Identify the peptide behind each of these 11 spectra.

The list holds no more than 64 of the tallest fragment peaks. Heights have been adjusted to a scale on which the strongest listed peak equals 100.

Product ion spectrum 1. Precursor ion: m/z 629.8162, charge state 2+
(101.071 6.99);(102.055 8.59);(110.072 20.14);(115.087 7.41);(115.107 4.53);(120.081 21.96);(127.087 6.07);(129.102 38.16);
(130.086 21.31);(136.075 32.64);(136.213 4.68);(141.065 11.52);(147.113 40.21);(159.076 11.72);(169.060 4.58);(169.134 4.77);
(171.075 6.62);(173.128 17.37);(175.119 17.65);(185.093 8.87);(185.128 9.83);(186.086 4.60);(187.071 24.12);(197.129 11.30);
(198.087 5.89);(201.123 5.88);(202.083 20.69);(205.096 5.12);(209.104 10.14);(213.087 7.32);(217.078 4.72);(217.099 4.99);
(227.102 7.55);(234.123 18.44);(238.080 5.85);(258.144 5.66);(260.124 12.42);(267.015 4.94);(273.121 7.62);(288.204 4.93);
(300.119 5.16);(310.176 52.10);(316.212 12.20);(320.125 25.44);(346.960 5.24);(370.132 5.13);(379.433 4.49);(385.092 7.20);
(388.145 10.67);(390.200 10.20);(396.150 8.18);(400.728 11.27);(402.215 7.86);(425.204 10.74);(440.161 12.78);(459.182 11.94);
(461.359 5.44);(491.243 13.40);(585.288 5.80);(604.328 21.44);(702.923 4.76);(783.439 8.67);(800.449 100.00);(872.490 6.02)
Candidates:
- ADSNAPVLTNEK	very high
Matched intensity: 41%
Precursor neutral mass: 1257.618 Da
Annotated peaks: [(102.055, "imm E"), (129.102, "y1-H2O"), (130.086, "y1-NH3"), (147.113, "y1"), (159.076, "a2"), (169.060, "b2-H2O"), (187.071, "b2"), (258.144, "y2-H2O"), (370.132, "b4-H2O"), (388.145, "b4"), (390.200, "y3"), (400.728, "y7^2"), (459.182, "b5"), (491.243, "y4"), (585.288, "y11-H2O^2"), (604.328, "y5"), (800.449, "y7")]

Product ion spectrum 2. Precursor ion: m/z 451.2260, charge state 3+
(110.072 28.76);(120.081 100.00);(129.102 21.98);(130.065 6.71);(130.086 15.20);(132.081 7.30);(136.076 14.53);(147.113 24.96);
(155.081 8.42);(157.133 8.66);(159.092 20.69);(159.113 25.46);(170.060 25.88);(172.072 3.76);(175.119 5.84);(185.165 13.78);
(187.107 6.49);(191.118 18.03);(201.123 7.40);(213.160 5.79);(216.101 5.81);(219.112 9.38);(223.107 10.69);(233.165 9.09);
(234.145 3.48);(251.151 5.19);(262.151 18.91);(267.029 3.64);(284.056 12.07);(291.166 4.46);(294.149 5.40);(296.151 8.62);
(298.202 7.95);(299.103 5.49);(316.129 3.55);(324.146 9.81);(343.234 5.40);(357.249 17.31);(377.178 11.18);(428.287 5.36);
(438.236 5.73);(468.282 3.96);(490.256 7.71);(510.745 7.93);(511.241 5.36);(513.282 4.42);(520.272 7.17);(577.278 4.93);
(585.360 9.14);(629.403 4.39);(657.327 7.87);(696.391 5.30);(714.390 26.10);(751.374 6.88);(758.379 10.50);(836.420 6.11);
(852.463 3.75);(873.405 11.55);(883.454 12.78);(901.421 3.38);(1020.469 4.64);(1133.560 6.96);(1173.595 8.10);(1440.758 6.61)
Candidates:
- FALFDTHSQASK	very high
Matched intensity: 39%
Precursor neutral mass: 1350.656 Da
Annotated peaks: [(110.072, "imm H"), (120.081, "imm F"), (129.102, "y1-H2O"), (130.086, "y1-NH3"), (147.113, "y1"), (191.118, "a2"), (219.112, "b2"), (234.145, "y2"), (510.745, "y9^2"), (520.272, "y5"), (657.327, "y6"), (758.379, "y7"), (873.405, "y8"), (901.421, "b8-H2O"), (1020.469, "y9"), (1133.560, "y10")]

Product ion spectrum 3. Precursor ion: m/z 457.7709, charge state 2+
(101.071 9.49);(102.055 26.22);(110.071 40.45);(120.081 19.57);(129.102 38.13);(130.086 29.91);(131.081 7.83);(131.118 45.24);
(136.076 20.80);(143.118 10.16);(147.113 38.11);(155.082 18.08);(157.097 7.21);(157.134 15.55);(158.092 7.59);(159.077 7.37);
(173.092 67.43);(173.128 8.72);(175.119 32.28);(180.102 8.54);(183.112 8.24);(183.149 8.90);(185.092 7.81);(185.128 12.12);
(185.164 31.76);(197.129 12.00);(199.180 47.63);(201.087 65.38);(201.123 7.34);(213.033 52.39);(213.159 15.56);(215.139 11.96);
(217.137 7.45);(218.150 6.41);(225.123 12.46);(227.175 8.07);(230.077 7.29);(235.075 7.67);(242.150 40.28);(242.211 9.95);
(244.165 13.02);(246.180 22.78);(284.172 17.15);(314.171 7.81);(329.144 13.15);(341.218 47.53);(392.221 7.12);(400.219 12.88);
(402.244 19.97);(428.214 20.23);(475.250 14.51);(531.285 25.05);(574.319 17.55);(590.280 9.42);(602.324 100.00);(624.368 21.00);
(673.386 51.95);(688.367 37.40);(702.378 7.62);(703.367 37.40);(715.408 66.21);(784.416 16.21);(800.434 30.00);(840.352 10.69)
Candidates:
- LQVVNDVK	very high
Matched intensity: 26%
Precursor neutral mass: 913.527 Da
Annotated peaks: [(101.071, "imm Q"), (129.102, "y1-H2O"), (130.086, "y1-NH3"), (147.113, "y1"), (225.123, "b2-NH3"), (242.150, "b2"), (246.180, "y2"), (329.144, "internal-VND"), (341.218, "b3"), (392.221, "y7-H2O^2"), (428.214, "internal-VVND"), (475.250, "y4"), (574.319, "y5"), (673.386, "y6"), (784.416, "y7-NH3")]

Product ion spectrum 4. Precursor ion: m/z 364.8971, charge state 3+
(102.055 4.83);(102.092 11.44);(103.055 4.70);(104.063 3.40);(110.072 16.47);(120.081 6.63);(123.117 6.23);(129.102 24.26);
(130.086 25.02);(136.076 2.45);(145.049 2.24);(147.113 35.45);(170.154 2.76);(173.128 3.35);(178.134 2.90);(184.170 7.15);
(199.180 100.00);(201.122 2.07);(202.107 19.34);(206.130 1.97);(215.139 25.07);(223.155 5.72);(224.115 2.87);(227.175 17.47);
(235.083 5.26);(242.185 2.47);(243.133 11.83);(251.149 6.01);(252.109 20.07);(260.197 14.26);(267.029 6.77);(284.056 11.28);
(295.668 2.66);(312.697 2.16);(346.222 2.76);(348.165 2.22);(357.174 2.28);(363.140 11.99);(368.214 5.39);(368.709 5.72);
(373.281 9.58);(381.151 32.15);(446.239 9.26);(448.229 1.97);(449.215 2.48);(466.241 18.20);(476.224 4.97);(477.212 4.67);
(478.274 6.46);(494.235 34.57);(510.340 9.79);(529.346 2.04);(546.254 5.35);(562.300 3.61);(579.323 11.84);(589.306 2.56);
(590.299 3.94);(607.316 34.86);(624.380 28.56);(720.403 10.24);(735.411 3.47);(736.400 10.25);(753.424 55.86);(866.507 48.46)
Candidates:
- IILENHILK	very high
Matched intensity: 73%
Precursor neutral mass: 1091.669 Da
Annotated peaks: [(102.055, "imm E"), (110.072, "imm H"), (129.102, "y1-H2O"), (130.086, "y1-NH3"), (147.113, "y1"), (199.180, "a2"), (215.139, "internal-LE-CO"), (223.155, "internal-HI-CO"), (224.115, "internal-NH-CO"), (227.175, "b2"), (242.185, "y2-H2O"), (243.133, "internal-LE"), (251.149, "internal-HI"), (252.109, "internal-NH"), (260.197, "y2"), (312.697, "y5^2"), (357.174, "internal-LEN"), (363.140, "internal-ENH-H2O"), (368.214, "y6-H2O^2"), (373.281, "y3"), (381.151, "internal-ENH"), (478.274, "internal-NHIL"), (494.235, "internal-LENH"), (510.340, "y4"), (624.380, "y5"), (720.403, "b6"), (735.411, "y6-H2O"), (736.400, "y6-NH3"), (753.424, "y6"), (866.507, "y7")]

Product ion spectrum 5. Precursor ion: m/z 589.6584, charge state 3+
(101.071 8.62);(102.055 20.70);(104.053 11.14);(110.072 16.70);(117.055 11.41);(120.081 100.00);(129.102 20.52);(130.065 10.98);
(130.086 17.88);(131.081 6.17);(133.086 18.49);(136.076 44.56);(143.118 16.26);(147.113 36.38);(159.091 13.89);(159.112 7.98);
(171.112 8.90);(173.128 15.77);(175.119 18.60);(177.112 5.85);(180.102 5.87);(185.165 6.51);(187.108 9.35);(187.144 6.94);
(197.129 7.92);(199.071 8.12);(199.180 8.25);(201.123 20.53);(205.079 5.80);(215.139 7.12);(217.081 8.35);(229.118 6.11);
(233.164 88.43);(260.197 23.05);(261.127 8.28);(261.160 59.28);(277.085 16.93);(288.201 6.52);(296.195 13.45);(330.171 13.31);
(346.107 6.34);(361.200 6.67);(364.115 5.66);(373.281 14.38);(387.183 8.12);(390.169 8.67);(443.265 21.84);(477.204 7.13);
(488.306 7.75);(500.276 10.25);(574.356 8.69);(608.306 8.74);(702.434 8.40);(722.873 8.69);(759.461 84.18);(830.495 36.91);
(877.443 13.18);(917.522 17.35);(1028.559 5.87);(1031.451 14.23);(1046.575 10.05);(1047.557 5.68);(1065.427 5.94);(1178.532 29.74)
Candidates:
- IFLSLM(ox)ESAGLTDLLK	very high
Matched intensity: 69%
Precursor neutral mass: 1765.953 Da
Annotated peaks: [(102.055, "imm E"), (104.053, "imm M"), (120.081, "imm F"), (129.102, "y1-H2O"), (130.086, "y1-NH3"), (143.118, "internal-GL-CO"), (147.113, "y1"), (171.112, "internal-GL"), (173.128, "internal-LS-CO"), (187.144, "y3^2"), (197.129, "internal-LT-H2O"), (199.071, "internal-ES-H2O"), (201.123, "internal-LS"), (215.139, "internal-LT"), (217.081, "internal-ES"), (229.118, "internal-DL"), (233.164, "a2"), (260.197, "y2"), (261.127, "internal-LM(ox)"), (261.160, "b2"), (277.085, "internal-M(ox)E"), (346.107, "internal-M(ox)ES-H2O"), (364.115, "internal-M(ox)ES"), (373.281, "y3"), (390.169, "internal-LM(ox)E"), (443.265, "b4-H2O"), (477.204, "internal-SLM(ox)E"), (488.306, "y4"), (574.356, "b5"), (702.434, "y6"), (759.461, "y7"), (830.495, "y8"), (917.522, "y9"), (1028.559, "y10-H2O"), (1046.575, "y10")]

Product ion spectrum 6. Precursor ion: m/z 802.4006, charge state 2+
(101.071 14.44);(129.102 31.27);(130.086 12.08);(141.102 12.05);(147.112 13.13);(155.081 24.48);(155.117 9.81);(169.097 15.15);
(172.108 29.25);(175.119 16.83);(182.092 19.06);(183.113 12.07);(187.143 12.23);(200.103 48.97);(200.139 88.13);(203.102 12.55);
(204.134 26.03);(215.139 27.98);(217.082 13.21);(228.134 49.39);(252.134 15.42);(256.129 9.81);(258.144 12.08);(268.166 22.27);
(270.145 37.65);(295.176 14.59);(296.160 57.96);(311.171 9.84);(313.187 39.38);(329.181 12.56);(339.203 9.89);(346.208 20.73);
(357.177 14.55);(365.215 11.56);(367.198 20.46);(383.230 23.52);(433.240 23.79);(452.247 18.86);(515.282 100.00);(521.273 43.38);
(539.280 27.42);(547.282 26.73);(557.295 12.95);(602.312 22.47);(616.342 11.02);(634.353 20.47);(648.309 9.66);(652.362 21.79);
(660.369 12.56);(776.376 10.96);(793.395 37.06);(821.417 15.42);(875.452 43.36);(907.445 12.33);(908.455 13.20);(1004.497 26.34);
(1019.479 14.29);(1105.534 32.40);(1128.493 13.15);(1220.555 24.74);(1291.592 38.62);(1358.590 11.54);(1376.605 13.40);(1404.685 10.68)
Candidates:
- QALADTESQLNSAQK	very high
Matched intensity: 42%
Precursor neutral mass: 1602.787 Da
Annotated peaks: [(101.071, "a1"), (129.102, "y1-H2O"), (130.086, "y1-NH3"), (147.112, "y1"), (172.108, "a2"), (182.092, "b2-H2O"), (200.103, "b2"), (258.144, "y2-NH3"), (295.176, "b3-H2O"), (296.160, "b3-NH3"), (313.187, "b3"), (329.181, "y3-NH3"), (346.208, "y3"), (367.198, "b4-NH3"), (433.240, "y4"), (547.282, "y5"), (660.369, "y6"), (793.395, "precursor-H2O^2"), (875.452, "y8"), (1004.497, "y9"), (1105.534, "y10"), (1220.555, "y11"), (1291.592, "y12"), (1404.685, "y13")]

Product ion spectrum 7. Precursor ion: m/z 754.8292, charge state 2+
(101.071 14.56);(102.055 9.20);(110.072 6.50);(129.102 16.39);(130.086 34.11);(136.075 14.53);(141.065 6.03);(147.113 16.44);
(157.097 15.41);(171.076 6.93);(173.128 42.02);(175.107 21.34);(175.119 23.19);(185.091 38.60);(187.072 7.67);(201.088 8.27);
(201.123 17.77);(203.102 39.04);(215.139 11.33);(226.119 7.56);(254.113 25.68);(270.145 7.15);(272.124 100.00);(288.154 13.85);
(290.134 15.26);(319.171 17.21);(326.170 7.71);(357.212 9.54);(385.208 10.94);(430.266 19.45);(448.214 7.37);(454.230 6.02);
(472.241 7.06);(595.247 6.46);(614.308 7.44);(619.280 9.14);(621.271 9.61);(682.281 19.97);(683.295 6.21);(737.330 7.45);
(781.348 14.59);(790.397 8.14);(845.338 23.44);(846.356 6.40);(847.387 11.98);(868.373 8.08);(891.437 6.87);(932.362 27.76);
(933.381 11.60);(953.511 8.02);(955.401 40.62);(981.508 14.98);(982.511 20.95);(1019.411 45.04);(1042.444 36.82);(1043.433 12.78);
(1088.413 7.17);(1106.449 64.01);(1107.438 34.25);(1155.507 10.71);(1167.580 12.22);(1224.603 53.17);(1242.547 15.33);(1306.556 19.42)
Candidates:
- TTSLSSSYSM(ox)EGSR	very high
Matched intensity: 54%
Precursor neutral mass: 1507.644 Da
Annotated peaks: [(102.055, "imm E"), (136.075, "imm Y"), (173.128, "internal-SL-CO"), (175.107, "a2"), (175.119, "y1"), (185.091, "b2-H2O"), (187.072, "internal-EG"), (201.123, "internal-SL"), (203.102, "b2"), (270.145, "internal-SLS-H2O"), (272.124, "b3-H2O"), (288.154, "internal-SLS"), (290.134, "b3"), (319.171, "y3"), (385.208, "b4-H2O"), (448.214, "y4"), (472.241, "b5-H2O"), (595.247, "y5"), (682.281, "y6"), (781.348, "y7-CH4SO"), (845.338, "y7"), (868.373, "y8-CH4SO"), (1019.411, "y9"), (1042.444, "y10-CH4SO"), (1043.433, "b10-H2O"), (1106.449, "y10"), (1306.556, "y12")]

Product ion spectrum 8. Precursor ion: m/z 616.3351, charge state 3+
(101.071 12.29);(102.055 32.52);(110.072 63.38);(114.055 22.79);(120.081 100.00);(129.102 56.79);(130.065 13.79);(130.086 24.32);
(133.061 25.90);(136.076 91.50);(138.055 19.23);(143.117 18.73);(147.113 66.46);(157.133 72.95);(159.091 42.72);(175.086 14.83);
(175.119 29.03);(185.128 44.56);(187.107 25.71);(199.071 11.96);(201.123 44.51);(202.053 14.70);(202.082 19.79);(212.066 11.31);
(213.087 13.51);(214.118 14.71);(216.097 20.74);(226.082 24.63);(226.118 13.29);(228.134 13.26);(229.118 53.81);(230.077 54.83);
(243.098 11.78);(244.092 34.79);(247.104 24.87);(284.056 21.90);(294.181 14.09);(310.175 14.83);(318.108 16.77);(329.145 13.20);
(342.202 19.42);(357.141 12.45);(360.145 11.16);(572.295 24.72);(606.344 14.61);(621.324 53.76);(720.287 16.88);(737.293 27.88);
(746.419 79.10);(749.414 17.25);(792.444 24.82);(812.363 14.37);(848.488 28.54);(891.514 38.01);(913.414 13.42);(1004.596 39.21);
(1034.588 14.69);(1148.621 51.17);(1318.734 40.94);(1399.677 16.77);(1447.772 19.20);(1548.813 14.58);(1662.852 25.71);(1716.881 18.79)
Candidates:
- IANTEGINSVVKPDVYK	very high
Matched intensity: 37%
Precursor neutral mass: 1845.983 Da
Annotated peaks: [(102.055, "imm E"), (129.102, "y1-H2O"), (130.086, "y1-NH3"), (136.076, "imm Y"), (147.113, "y1"), (157.133, "a2"), (185.128, "b2"), (310.175, "y2"), (621.324, "y5"), (749.414, "y6"), (848.488, "y7"), (1034.588, "y9"), (1148.621, "y10"), (1318.734, "y12"), (1447.772, "y13"), (1548.813, "y14"), (1662.852, "y15"), (1716.881, "y16-NH3")]

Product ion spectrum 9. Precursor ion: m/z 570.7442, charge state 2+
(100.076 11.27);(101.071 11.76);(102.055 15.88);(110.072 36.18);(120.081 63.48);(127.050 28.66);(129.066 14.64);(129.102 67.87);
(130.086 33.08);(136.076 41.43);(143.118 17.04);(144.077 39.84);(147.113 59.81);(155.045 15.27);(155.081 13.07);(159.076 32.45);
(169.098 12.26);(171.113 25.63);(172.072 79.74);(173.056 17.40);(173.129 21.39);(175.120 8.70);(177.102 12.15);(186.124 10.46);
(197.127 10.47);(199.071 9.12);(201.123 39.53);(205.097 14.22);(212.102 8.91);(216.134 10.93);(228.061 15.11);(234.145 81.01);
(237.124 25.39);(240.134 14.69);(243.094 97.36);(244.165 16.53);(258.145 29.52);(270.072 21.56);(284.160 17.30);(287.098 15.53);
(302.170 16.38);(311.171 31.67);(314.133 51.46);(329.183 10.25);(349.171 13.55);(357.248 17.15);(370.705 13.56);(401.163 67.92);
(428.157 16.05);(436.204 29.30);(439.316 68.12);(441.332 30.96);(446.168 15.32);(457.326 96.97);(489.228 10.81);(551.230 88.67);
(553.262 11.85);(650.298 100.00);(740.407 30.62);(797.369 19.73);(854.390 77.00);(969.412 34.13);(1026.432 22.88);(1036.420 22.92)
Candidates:
- NGDGFVDSDSK	very high
Matched intensity: 43%
Precursor neutral mass: 1139.474 Da
Annotated peaks: [(120.081, "imm F"), (129.102, "y1-H2O"), (130.086, "y1-NH3"), (144.077, "a2"), (147.113, "y1"), (155.045, "b2-NH3"), (172.072, "b2"), (216.134, "y2-H2O"), (234.145, "y2"), (270.072, "b3-NH3"), (287.098, "b3"), (349.171, "y3"), (436.204, "y4"), (551.230, "y5"), (650.298, "y6"), (797.369, "y7"), (854.390, "y8"), (969.412, "y9"), (1026.432, "y10")]

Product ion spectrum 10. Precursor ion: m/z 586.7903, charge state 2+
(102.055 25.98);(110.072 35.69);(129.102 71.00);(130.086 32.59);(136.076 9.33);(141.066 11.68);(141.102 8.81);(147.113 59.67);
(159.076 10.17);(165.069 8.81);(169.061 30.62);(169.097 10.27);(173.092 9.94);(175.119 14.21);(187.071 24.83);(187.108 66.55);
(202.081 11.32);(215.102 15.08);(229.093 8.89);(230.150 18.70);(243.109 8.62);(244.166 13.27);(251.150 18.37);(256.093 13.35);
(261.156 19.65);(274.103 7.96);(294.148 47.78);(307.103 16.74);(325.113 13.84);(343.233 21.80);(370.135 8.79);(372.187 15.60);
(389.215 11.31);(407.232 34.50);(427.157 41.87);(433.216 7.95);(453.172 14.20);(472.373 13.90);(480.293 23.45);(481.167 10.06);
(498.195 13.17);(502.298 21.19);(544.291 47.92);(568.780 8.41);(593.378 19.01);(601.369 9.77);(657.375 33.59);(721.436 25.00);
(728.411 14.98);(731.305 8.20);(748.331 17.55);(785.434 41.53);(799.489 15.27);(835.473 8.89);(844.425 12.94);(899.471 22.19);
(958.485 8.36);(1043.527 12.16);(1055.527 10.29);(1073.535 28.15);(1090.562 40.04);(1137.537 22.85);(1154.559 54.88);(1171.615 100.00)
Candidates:
- EGSNGALHLM(ox)K	very high
Matched intensity: 54%
Precursor neutral mass: 1171.566 Da
Annotated peaks: [(102.055, "a1"), (110.072, "imm H"), (129.102, "y1-H2O"), (130.086, "y1-NH3"), (147.113, "y1"), (159.076, "a2"), (169.061, "b2-H2O"), (187.071, "b2"), (230.150, "y2-CH4SO"), (243.109, "internal-NGA"), (256.093, "b3-H2O"), (274.103, "b3"), (294.148, "y2"), (343.233, "y3-CH4SO"), (370.135, "b4-H2O"), (407.232, "y3"), (427.157, "b5-H2O"), (480.293, "y4-CH4SO"), (498.195, "b6-H2O"), (544.291, "y4"), (593.378, "y5-CH4SO"), (657.375, "y5"), (721.436, "y7-CH4SO"), (728.411, "y6"), (748.331, "b8-H2O"), (785.434, "y7"), (835.473, "y8-CH4SO"), (899.471, "y8"), (1043.527, "y10")]

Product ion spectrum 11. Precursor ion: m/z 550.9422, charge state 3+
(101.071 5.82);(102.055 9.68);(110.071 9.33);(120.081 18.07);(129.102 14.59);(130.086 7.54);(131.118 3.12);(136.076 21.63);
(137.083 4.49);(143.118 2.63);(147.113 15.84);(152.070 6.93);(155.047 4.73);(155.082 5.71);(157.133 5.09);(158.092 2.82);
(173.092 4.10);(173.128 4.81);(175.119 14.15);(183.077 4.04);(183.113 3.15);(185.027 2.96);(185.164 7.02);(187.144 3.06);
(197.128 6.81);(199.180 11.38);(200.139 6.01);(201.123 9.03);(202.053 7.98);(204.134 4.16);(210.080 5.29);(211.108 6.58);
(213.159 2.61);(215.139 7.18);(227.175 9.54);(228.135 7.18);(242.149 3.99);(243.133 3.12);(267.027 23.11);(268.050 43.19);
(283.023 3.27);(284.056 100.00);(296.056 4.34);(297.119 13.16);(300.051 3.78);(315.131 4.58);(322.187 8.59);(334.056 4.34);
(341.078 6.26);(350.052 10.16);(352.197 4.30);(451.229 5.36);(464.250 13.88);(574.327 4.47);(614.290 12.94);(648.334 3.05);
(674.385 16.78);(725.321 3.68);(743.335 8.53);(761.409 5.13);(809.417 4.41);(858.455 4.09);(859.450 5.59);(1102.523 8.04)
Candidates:
- ITHLTENVEYEFR	very high
Matched intensity: 24%
Precursor neutral mass: 1649.805 Da
Annotated peaks: [(102.055, "imm E"), (110.071, "imm H"), (120.081, "imm F"), (136.076, "imm Y"), (158.092, "y1-NH3"), (175.119, "y1"), (187.144, "a2"), (197.128, "b2-H2O"), (215.139, "b2"), (322.187, "y2"), (352.197, "b3"), (451.229, "y3"), (614.290, "y4"), (725.321, "y5-H2O"), (743.335, "y5"), (809.417, "b7")]

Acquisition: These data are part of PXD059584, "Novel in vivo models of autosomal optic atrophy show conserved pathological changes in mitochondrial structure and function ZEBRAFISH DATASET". Source species: Danio rerio. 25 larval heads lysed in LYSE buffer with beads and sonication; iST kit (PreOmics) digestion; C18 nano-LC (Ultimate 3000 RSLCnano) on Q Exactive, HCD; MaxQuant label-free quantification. Proteolysis was carried out with trypsin. The peptides were measured on Q Exactive. Fragment m/z values are singly charged equivalents where a charge could be assigned, and as recorded otherwise.